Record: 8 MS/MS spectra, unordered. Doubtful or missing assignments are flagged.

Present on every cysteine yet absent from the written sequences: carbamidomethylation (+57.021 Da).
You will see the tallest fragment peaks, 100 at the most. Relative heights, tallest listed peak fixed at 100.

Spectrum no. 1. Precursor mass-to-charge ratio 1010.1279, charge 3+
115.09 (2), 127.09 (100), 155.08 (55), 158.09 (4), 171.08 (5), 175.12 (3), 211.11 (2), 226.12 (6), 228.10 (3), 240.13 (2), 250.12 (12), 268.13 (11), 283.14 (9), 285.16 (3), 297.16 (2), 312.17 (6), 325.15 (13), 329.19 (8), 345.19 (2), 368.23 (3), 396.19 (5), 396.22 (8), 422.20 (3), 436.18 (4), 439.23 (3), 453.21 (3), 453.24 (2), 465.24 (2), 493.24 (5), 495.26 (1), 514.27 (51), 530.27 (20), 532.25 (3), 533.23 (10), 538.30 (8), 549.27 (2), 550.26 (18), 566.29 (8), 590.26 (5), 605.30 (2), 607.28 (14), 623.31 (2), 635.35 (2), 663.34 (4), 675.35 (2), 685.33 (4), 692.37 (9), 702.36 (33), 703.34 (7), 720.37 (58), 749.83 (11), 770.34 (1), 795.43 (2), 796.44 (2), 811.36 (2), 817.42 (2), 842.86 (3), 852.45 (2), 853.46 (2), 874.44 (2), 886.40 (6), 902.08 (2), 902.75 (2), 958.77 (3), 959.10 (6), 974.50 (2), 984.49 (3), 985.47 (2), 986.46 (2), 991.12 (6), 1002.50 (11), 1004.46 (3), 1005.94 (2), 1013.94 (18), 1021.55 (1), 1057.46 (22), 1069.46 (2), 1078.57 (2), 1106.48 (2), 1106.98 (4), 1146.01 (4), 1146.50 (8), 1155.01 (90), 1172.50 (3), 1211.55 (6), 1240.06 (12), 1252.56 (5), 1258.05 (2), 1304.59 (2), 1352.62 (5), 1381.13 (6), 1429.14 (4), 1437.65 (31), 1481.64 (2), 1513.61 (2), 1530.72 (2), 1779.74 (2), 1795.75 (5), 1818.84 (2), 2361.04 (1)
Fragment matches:
* 127.09 = a2
* 155.08 = b2
* 158.09 = y1-NH3
* 171.08 = P[Oxidation]G internal
* 175.12 = y1
* 211.11 = PP[Oxidation] internal
* 226.12 = PQ internal
* 228.10 = NP[Oxidation] internal
* 240.13 = a3
* 250.12 = b3-H2O
* 268.13 = b3
* 283.14 = GPQ internal
* 297.16 = a4
* 312.17 = y3-NH3
* 325.15 = b4
* 329.19 = y3
* 396.19 = P[Oxidation]GPQ internal
* 396.22 = PQGL internal
* 422.20 = b5
* 453.21 = P[Oxidation]GPQG internal
* 493.24 = PP[Oxidation]GPQ internal
* 514.27 = y5
* 532.25 = b6-H2O
* 533.23 = b6-NH3
* 550.26 = b6
* 566.29 = P[Oxidation]GPQGL internal
* 590.26 = b7-NH3
* 607.28 = b7
* 692.37 = a8
* 702.36 = b8-H2O
* 703.34 = b8-NH3
* 720.37 = b8
* 749.83 = y15++
* 817.42 = b9
* 842.86 = y17++
* 874.44 = b10
* 886.40 = y9
* 958.77 = y30+++
* 959.10 = y30+++ 13C
* 974.50 = a11
* 984.49 = b11-H2O
* 985.47 = b11-NH3
* 986.46 = b21++
* 991.12 = y31+++
* 1002.50 = b11
* 1004.46 = parent-NH3+++
* 1013.94 = y21++
* 1057.46 = y11
* 1069.46 = y22-NH3++
* 1106.48 = y23++
* 1106.98 = y23++ 13C
* 1146.01 = y24-H2O++
* 1146.50 = y24-NH3++
* 1155.01 = y24++
* 1172.50 = y12
* 1211.55 = y25++
* 1240.06 = y26++
* 1258.05 = b27++
* 1352.62 = y28++
* 1381.13 = y29++
* 1429.14 = y30-NH3++
* 1437.65 = y30++
* 1481.64 = y15-NH3
* 1530.72 = b17
Top hit: GPP[Oxidation]GPQGLPGQP[Oxidation]GTAGEP[Oxidation]GRDGNP[Oxidation]GSDGQPGR
Probability correct: 70%
Could also be: something unlisted - 30%

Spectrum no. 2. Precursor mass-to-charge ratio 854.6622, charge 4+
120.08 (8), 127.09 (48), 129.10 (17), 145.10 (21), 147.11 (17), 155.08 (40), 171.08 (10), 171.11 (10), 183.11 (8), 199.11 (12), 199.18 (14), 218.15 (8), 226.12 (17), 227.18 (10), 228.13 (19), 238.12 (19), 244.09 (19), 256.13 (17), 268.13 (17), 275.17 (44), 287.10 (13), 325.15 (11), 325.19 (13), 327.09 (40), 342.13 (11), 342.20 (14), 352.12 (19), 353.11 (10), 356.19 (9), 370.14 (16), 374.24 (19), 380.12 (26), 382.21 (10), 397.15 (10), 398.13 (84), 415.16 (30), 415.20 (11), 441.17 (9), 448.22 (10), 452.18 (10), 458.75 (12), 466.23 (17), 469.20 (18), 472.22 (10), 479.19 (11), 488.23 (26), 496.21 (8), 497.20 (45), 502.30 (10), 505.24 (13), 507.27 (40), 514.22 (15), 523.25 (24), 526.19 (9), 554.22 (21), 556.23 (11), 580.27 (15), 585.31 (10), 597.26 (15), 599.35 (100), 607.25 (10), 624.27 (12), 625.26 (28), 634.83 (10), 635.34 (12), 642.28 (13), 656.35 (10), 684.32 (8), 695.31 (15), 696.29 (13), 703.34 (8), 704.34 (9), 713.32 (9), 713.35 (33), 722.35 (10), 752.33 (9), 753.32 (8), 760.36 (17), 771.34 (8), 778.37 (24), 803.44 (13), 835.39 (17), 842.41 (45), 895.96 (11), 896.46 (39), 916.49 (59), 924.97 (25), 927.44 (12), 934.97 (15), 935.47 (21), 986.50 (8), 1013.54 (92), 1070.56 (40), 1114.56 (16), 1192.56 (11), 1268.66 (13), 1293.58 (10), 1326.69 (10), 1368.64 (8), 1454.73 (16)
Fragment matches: -
Top hit: no confident match

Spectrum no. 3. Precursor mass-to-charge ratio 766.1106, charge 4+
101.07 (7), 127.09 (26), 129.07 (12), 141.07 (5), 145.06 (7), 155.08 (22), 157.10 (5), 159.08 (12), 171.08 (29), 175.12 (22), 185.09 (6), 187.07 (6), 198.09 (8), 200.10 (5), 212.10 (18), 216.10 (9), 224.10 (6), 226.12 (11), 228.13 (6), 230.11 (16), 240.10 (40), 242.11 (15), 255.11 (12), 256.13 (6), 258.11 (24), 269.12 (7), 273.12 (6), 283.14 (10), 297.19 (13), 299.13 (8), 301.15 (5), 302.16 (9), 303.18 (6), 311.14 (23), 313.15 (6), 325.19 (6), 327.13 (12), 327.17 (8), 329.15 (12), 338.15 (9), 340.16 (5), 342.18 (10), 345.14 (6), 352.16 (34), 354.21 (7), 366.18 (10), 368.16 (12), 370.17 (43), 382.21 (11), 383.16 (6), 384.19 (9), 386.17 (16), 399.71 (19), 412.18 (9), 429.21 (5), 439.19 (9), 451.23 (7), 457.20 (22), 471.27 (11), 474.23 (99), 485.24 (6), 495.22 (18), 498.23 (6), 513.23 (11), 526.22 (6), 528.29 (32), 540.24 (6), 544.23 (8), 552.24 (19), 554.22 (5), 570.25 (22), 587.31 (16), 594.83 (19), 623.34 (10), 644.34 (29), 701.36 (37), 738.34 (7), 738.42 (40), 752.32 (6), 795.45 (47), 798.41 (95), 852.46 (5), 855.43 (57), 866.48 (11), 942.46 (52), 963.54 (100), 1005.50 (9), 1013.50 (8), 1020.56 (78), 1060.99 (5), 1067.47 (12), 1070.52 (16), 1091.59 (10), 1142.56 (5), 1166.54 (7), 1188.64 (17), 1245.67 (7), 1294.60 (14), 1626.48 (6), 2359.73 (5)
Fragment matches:
* 127.09 = a2
* 155.08 = b2
* 175.12 = y1
* 198.09 = SGA-H2O internal
* 200.10 = AGA internal
* 212.10 = GPG internal
* 216.10 = SGA internal
* 224.10 = b3-H2O
* 228.13 = GAV internal
* 240.10 = GEA-H2O internal
* 242.11 = b3
* 258.11 = GEA internal
* 269.12 = GPGG internal
* 273.12 = GSAG internal
* 299.13 = b4
* 313.15 = PSGA internal
* 325.19 = PGGL internal
* 327.13 = GPDG internal
* 329.15 = SGAP[Oxidation] internal
* 342.18 = y7-H2O++
* 352.16 = b5-H2O
* 370.17 = b5
* 383.16 = P[Oxidation]GPD internal
* 386.17 = P[Oxidation]GSAG internal
* 399.71 = y8++
* 429.21 = NKGE internal
* 457.20 = y4-NH3
* 474.23 = y4
* 540.24 = b7
* 554.22 = P[Oxidation]GPDGN internal
* 587.31 = y5
* 644.34 = y6
* 701.36 = y7
* 752.32 = b9
* 798.41 = y8
* 855.43 = y9
* 942.46 = y10
* 1013.50 = y11
* 1070.52 = y12
* 1294.60 = b32++
Top hit: GPSGAP[Oxidation]GPDGNKGEAGAVGAP[Oxidation]GSAGASGPGGLP[Oxidation]GER
Probability correct: 35%
Could also be: something unlisted - 65%

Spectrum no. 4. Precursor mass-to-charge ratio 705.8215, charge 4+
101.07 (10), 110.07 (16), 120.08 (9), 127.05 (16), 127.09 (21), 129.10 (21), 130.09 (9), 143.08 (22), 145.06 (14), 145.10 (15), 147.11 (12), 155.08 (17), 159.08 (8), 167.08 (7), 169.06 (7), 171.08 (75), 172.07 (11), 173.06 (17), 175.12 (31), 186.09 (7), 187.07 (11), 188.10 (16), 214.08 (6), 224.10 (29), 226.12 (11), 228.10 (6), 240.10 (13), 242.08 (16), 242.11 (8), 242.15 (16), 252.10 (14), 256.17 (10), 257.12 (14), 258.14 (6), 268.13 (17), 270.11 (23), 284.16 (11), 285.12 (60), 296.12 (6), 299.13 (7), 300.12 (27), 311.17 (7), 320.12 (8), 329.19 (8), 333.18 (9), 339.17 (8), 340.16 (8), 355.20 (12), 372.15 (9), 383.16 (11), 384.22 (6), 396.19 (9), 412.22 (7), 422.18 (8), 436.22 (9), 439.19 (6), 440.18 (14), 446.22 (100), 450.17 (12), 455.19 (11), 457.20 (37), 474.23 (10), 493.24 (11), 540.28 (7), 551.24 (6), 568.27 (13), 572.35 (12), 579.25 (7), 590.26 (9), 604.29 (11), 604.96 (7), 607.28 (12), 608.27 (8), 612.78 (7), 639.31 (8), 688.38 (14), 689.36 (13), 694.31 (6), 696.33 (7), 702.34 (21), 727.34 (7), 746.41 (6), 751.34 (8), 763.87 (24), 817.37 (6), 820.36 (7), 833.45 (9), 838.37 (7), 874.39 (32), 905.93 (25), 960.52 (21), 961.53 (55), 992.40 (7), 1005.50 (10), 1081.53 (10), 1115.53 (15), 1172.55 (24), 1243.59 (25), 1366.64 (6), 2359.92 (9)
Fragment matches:
* 101.07 = Q immonium
* 129.10 = y1-H2O
* 130.09 = y1-NH3
* 145.06 = a2
* 147.11 = y1
* 173.06 = b2
* 226.12 = GPA internal
* 242.11 = a3
* 242.15 = GIA internal
* 252.10 = b3-H2O
* 257.12 = AGQ internal
* 258.14 = y2-H2O
* 268.13 = GPP[Oxidation] internal
* 270.11 = b3
* 284.16 = P[Oxidation]GI internal
* 285.12 = P[Oxidation]GN internal
* 299.13 = GQP[Oxidation] internal
* 300.12 = P[Oxidation]GE internal
* 333.18 = y3
* 339.17 = P[Oxidation]GPA internal
* 340.16 = PAGN internal
* 355.20 = P[Oxidation]GIA internal
* 372.15 = SP[Oxidation]GN internal
* 383.16 = b4
* 396.19 = P[Oxidation]GPAG internal
* 412.22 = P[Oxidation]GIAG internal
* 436.22 = PP[Oxidation]GPA internal
* 440.18 = b5
* 446.22 = y4
* 455.19 = P[Oxidation]GNP[Oxidation]G internal
* 493.24 = PP[Oxidation]GPAG internal
* 568.27 = P[Oxidation]GNP[Oxidation]GI internal
* 590.26 = b7-H2O
* 604.29 = y19+++
* 608.27 = b7
* 702.34 = y7
* 763.87 = y16++
* 817.37 = y8
* 874.39 = y9
* 905.93 = y19++
* 992.40 = b12-H2O
* 1115.53 = y11
* 1172.55 = y12
* 1243.59 = y13
Top hit: DGPP[Oxidation]GPAGNSGSP[Oxidation]GNP[Oxidation]GIAGP[Oxidation]KGDAGQP[Oxidation]GEK
Probability correct: 75%
Could also be: something unlisted - 25%

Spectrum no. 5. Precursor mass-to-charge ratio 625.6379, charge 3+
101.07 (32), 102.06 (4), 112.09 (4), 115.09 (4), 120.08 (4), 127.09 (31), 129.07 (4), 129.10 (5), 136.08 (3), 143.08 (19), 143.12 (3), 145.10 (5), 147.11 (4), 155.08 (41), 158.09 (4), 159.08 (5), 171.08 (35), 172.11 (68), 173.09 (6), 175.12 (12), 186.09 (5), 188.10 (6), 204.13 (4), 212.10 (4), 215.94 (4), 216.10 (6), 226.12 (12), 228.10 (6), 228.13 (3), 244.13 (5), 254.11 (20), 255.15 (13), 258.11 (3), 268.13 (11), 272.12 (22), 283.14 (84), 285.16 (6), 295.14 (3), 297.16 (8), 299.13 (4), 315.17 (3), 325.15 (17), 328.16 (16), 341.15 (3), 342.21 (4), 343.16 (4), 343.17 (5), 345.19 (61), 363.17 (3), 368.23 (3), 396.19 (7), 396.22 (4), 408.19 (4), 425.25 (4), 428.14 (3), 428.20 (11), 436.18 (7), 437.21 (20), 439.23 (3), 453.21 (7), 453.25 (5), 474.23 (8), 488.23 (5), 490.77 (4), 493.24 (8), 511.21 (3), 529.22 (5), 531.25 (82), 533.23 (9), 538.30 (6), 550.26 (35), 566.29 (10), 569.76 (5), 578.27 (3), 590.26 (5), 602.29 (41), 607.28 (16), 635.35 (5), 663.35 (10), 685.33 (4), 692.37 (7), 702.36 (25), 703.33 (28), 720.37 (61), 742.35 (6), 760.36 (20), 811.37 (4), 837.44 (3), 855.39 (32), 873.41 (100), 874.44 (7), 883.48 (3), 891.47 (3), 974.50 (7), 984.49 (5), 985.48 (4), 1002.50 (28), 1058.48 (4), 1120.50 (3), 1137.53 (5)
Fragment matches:
* 101.07 = Q immonium
* 102.06 = E immonium
* 112.09 = R-NH3 immonium
* 127.09 = a2
* 129.07 = AG internal
* 143.08 = P[Oxidation]G-CO internal
* 145.10 = TA-CO internal
* 155.08 = b2
* 158.09 = y1-NH3
* 159.08 = GT internal
* 171.08 = P[Oxidation]G internal
* 173.09 = TA internal
* 175.12 = y1
* 186.09 = QG internal
* 226.12 = PQ internal
* 254.11 = P[Oxidation]GT-H2O internal
* 258.11 = AGE internal
* 268.13 = b3
* 272.12 = P[Oxidation]GT internal
* 283.14 = GPQ internal
* 297.16 = a4
* 299.13 = GQP[Oxidation] internal
* 325.15 = b4
* 328.16 = y3-NH3
* 343.16 = P[Oxidation]GTA internal
* 343.17 = y7-H2O++
* 345.19 = y3
* 396.19 = P[Oxidation]GPQ internal
* 396.22 = PQGL internal
* 428.20 = y9-H2O++
* 437.21 = y9++
* 453.21 = P[Oxidation]GPQG internal
* 474.23 = y4
* 493.24 = PP[Oxidation]GPQ internal
* 529.22 = P[Oxidation]GTAGE internal
* 531.25 = y5
* 533.23 = b6-NH3
* 550.26 = b6
* 566.29 = P[Oxidation]GPQGL internal
* 569.76 = y12-NH3++
* 578.27 = y12++
* 590.26 = b7-NH3
* 602.29 = y6
* 607.28 = b7
* 685.33 = y7-H2O
* 692.37 = a8
* 702.36 = b8-H2O
* 703.33 = y7
* 720.37 = b8
* 742.35 = y8-H2O
* 760.36 = y8
* 855.39 = y9-H2O
* 873.41 = y9
* 874.44 = b10
* 974.50 = a11
* 984.49 = b11-H2O
* 985.48 = b11-NH3
* 1002.50 = b11
* 1058.48 = y11
* 1137.53 = y12-H2O
Top hit: GPP[Oxidation]GPQGLPGQP[Oxidation]GTAGEP[Oxidation]GR
Probability correct: 70%
Could also be: something unlisted - 30%

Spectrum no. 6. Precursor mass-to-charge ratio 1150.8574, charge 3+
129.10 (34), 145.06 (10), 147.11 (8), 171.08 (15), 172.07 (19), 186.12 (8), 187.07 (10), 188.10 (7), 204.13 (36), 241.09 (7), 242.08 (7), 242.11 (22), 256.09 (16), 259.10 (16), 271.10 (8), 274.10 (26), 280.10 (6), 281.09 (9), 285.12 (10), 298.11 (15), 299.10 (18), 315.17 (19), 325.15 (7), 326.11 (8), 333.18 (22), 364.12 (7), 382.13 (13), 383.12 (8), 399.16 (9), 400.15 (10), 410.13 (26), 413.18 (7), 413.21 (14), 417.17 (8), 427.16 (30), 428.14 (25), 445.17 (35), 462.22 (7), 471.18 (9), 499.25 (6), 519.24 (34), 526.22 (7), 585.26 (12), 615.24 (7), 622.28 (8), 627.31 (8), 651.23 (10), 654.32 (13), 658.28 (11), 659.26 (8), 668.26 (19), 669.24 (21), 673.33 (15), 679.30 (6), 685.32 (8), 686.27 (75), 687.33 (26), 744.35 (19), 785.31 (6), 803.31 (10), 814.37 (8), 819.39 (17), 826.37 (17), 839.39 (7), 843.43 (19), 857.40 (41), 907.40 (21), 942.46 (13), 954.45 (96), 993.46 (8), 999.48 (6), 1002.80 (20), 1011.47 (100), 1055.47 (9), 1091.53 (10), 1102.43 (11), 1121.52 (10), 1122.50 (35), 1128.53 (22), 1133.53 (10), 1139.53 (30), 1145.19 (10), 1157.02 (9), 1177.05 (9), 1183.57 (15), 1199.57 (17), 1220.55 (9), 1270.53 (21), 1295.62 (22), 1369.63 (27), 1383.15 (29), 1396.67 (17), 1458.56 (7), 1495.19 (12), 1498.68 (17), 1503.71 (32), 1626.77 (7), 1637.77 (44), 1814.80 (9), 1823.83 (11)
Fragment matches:
* 129.10 = y1-H2O
* 145.06 = SG internal
* 147.11 = y1
* 171.08 = P[Oxidation]G internal
* 172.07 = b2
* 186.12 = y2-H2O
* 187.07 = GE internal
* 204.13 = y2
* 241.09 = b3-H2O
* 242.08 = b3-NH3
* 242.11 = P[Oxidation]GA internal
* 256.09 = SGE-H2O internal
* 259.10 = b3
* 274.10 = SGE internal
* 285.12 = P[Oxidation]GN internal
* 298.11 = b4-H2O
* 299.10 = b4-NH3
* 315.17 = y3-H2O
* 325.15 = GPP[Oxidation]G internal
* 333.18 = y3
* 413.21 = P[Oxidation]GNK internal
* 417.17 = a5
* 427.16 = b5-H2O
* 428.14 = b5-NH3
* 445.17 = b5
* 462.22 = y4
* 499.25 = P[Oxidation]GATGV internal
* 519.24 = y5
* 526.22 = P[Oxidation]GAP[Oxidation]GN internal
* 585.26 = P[Oxidation]GNKGD internal
* 615.24 = b7
* 658.28 = a8
* 668.26 = b8-H2O
* 669.24 = b8-NH3
* 686.27 = b8
* 687.33 = y7
* 744.35 = y8
* 814.37 = b18++
* 819.39 = y18++
* 839.39 = y9-H2O
* 857.40 = y9
* 907.40 = b20++
* 954.45 = y10
* 993.46 = y11-H2O
* 1011.47 = y11
* 1121.52 = y12-H2O
* 1122.50 = y12-NH3
* 1139.53 = y12
* 1145.19 = parent-NH3+++
* 1177.05 = y26++
* 1220.55 = b27++
* 1270.53 = b14
* 1295.62 = y14
* 1383.15 = y30++
* 1396.67 = y15
* 1503.71 = y33++
* 1637.77 = y18
* 1823.83 = y20
Top hit: GNSGEP[Oxidation]GAP[Oxidation]GNKGDTGAKGEP[Oxidation]GATGVQGPP[Oxidation]GPAGEEGK
Probability correct: 75%
Could also be: something unlisted - 25%

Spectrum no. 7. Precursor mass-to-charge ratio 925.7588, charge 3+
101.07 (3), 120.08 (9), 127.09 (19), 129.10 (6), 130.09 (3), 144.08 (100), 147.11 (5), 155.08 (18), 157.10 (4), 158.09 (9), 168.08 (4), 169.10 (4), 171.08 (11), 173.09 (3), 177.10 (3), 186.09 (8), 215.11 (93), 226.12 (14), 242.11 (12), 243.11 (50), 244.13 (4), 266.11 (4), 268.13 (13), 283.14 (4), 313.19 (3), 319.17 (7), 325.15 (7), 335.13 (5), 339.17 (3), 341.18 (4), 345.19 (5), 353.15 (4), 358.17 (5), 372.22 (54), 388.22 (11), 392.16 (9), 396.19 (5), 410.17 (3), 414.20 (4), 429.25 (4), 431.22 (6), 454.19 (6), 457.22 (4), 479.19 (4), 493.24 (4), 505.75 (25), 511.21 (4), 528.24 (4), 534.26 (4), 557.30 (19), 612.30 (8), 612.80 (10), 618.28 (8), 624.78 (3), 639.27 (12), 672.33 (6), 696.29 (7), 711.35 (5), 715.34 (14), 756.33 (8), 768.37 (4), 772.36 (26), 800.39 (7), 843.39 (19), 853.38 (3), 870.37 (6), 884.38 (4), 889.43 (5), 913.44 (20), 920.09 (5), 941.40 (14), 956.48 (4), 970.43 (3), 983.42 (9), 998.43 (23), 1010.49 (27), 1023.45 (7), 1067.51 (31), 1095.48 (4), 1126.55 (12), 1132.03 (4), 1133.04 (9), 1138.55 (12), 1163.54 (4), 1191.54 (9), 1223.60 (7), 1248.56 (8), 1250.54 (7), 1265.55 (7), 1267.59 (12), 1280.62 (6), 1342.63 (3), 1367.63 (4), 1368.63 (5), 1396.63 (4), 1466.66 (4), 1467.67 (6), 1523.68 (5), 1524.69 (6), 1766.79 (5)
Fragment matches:
* 101.07 = a1
* 158.09 = a2
* 168.08 = b2-H2O
* 186.09 = b2
* 215.11 = y2-NH3
* 226.12 = AGP internal
* 242.11 = GPS internal
* 266.11 = b3-NH3
* 268.13 = P[Oxidation]GP internal
* 283.14 = b3
* 319.17 = y3
* 325.15 = GPP[Oxidation]G internal
* 339.17 = AGPP[Oxidation] internal
* 353.15 = b4-NH3
* 358.17 = y7++
* 410.17 = b5-NH3
* 612.30 = y13++
* 612.80 = y13++ 13C
* 618.28 = y6
* 715.34 = y7
* 772.36 = y8
* 843.39 = y9
* 920.09 = parent-NH3+++
* 956.48 = y10
* 1067.51 = y22++
* 1126.55 = y12
* 1223.60 = y13
* 1250.54 = b14-NH3
* 1280.62 = y14
Top hit: QGPSGASGERGP[Oxidation]P[Oxidation]GPMGPP[Oxidation]GLAGPP[Oxidation]GESGR
Probability correct: 25%
Could also be: QGPSGASGERGPP[Oxidation]GP[Oxidation]MGPP[Oxidation]GLAGPP[Oxidation]GESGR - 5%; something unlisted - 70%

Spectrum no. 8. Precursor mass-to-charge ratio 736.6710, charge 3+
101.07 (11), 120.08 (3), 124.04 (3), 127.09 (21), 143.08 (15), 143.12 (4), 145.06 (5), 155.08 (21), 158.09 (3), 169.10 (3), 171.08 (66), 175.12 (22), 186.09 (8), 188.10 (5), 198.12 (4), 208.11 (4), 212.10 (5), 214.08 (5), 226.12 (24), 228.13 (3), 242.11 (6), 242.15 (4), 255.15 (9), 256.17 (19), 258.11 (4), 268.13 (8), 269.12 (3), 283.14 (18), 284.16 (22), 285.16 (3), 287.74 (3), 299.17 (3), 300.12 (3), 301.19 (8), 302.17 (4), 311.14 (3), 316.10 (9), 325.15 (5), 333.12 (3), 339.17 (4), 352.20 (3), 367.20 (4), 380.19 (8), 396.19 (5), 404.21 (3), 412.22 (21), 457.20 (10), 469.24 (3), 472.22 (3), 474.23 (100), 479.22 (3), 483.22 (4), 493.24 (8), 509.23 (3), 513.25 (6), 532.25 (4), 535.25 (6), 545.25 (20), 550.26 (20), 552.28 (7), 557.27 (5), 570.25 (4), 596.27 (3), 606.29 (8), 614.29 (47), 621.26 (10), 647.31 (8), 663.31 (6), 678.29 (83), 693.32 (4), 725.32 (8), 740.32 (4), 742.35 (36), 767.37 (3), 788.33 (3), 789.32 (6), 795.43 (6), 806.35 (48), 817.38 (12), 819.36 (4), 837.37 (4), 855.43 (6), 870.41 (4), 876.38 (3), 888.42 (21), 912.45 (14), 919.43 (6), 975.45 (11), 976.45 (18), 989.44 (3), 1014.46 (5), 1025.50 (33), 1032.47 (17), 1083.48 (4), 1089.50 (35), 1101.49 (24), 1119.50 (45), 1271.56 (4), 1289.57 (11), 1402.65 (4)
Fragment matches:
* 101.07 = Q immonium
* 127.09 = a2
* 143.08 = P[Oxidation]G-CO internal
* 145.06 = SG internal
* 155.08 = b2
* 158.09 = y1-NH3
* 169.10 = PA internal
* 171.08 = P[Oxidation]G internal
* 175.12 = y1
* 186.09 = QG internal
* 198.12 = a3
* 208.11 = b3-H2O
* 226.12 = b3
* 242.11 = P[Oxidation]GA internal
* 242.15 = LQ internal
* 255.15 = a4
* 258.11 = GSP[Oxidation] internal
* 268.13 = GPP[Oxidation] internal
* 283.14 = b4
* 284.16 = P[Oxidation]GL internal
* 299.17 = GLQ internal
* 300.12 = P[Oxidation]GE internal
* 311.14 = y5++
* 325.15 = GPP[Oxidation]G internal
* 333.12 = QGM[Oxidation] internal
* 339.17 = AGPP[Oxidation] internal
* 352.20 = a5
* 380.19 = b5
* 412.22 = P[Oxidation]GLQ internal
* 457.20 = y4-NH3
* 469.24 = P[Oxidation]GLQG internal
* 474.23 = y4
* 483.22 = PP[Oxidation]GASG internal
* 493.24 = b6
* 509.23 = P[Oxidation]GPP[Oxidation]GA internal
* 513.25 = y10-CH4SO++
* 532.25 = b7-H2O
* 535.25 = PP[Oxidation]GPP[Oxidation]G internal
* 545.25 = y10++
* 550.26 = b7
* 557.27 = y5-CH4SO
* 614.29 = y6-CH4SO
* 621.26 = y5
* 647.31 = b8
* 678.29 = y6
* 742.35 = b9-H2O
* 788.33 = y7-H2O
* 789.32 = y7-NH3
* 806.35 = y7
* 817.38 = b10
* 855.43 = y8-CH4SO
* 870.41 = b11-H2O
* 888.42 = b11
* 912.45 = y9-CH4SO
* 919.43 = y8
* 975.45 = b12
* 976.45 = y9
* 1014.46 = b13-H2O
* 1025.50 = y10-CH4SO
* 1032.47 = b13
* 1089.50 = y10
* 1101.49 = b14-H2O
* 1119.50 = b14
* 1271.56 = b16-H2O
* 1289.57 = b16
* 1402.65 = b17
Top hit: GPAGPP[Oxidation]GPP[Oxidation]GASGSP[Oxidation]GLQGM[Oxidation]P[Oxidation]GER
Probability correct: 65%
Could also be: something unlisted - 35%

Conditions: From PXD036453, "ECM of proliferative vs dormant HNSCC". Species listed for the study: Homo sapiens and Mus musculus. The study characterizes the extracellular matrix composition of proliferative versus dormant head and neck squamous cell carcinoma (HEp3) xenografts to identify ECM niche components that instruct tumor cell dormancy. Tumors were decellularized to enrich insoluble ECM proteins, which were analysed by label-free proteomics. The proteins underwent trypsin digestion. Analysis was carried out on LTQ Orbitrap Velos.